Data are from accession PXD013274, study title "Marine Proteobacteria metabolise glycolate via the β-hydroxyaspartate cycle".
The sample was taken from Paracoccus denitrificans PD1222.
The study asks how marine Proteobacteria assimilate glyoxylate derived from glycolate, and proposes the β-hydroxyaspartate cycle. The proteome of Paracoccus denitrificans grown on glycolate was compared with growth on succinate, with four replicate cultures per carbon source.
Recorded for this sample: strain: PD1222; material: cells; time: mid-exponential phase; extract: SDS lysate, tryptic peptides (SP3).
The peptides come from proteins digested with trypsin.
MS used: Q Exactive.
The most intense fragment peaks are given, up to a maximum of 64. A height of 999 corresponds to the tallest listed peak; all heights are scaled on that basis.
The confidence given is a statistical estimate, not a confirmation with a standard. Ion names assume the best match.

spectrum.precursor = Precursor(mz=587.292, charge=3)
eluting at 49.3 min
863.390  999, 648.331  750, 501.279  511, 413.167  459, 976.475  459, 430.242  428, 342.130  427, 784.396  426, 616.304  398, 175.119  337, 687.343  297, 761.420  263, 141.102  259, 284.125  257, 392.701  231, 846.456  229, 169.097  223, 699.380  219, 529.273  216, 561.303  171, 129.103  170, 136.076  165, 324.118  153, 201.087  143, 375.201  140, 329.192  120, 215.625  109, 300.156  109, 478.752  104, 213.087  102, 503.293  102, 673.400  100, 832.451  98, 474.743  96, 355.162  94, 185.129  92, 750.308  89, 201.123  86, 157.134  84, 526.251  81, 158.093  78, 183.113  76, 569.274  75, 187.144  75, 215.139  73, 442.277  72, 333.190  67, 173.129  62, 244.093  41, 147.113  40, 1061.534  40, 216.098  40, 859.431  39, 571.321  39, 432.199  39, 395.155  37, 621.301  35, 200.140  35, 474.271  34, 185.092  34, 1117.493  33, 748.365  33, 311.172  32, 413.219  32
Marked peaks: 141.102 is internal PA-28 | 158.093 is y1-17 | 169.097 is internal PA | 175.119 is y1 | 187.144 is a2 | 215.139 is b2 | 215.625 is y4^2+ | 284.125 is internal PAD | 333.190 is y3 | 355.162 is internal PADA | 392.701 is y8^2+ | 413.219 is y4-17 | 430.242 is y4 | 432.199 is b7^2+ | 501.279 is y5 | 616.304 is y6 | 687.343 is y7 | 748.365 is b6 | 784.396 is y8 | 863.390 is b7 | 976.475 is b8
Assignment: LTDRFDDLPADAPASR
Assignment confidence: very high, 99%
Other contenders: -
Share of listed intensity explained: 49%; Backbone bonds with an ion: 10 of 15; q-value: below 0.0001; Taxon: Paracoccus denitrificans; Order taken from the database: L1-T2, D3-D6, A14-S15